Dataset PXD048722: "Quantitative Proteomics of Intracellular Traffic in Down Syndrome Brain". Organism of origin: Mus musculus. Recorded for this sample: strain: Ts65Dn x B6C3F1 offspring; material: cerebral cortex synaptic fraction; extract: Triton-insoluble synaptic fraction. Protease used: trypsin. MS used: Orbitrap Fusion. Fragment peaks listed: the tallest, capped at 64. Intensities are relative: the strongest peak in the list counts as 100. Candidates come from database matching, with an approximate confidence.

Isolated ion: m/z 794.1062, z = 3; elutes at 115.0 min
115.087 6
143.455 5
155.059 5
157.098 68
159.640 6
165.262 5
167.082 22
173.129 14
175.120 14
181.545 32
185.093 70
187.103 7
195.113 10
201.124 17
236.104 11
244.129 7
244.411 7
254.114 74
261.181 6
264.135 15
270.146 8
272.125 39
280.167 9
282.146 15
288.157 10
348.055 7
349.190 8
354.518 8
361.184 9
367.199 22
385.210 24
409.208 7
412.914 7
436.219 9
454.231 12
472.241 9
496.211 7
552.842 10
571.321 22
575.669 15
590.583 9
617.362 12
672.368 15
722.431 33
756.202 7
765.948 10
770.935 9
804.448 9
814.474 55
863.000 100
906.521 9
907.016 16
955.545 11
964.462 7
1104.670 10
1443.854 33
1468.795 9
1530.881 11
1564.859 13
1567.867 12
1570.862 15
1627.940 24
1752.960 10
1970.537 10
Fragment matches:
- 175.120: y1
- 361.184: y3
- 571.321: y5
- 672.368: y6
- 1104.670: y7
- 552.842: y7(2+)
- 617.362: y8(2+)
- 1443.854: y10
- 722.431: y10(2+)
- 1530.881: y11
- 765.948: y11(2+)
- 1627.940: y12
- 814.474: y12(2+)
- 863.000: y13(2+)
- 906.521: y14(2+)
- 185.093: b2
- 272.125: b3
- 385.210: b4
- 472.241: b5
- 167.082: b2-18
- 254.114: b3-18
- 367.199: b4-18
- 454.231: b5-18
- 157.098: a2
- 244.129: a3
- 173.129: internal SL-28
- 195.113: internal PP
- 201.124: internal SL
- 264.135: internal PSP-18
- 270.146: internal SLS-18
- 282.146: internal PSP
- 288.157: internal SLS
- 907.016: y14(2+)+i
Rank 1: SPSLSPSPPSPIEK(+304.21)TPLGER 99%
Elemental formula: C99[13C]7H175N25[15N]2O34; Calculated mass: 2379.2970 Da; Intensity explained: 74%; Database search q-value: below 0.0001; Protein match: Microtubule-associated protein 1B (Map1b, P14873); Taxon: Mus musculus; Order not shown by the fragments: S1-P2, P11-I12, P16-L17, G18-E19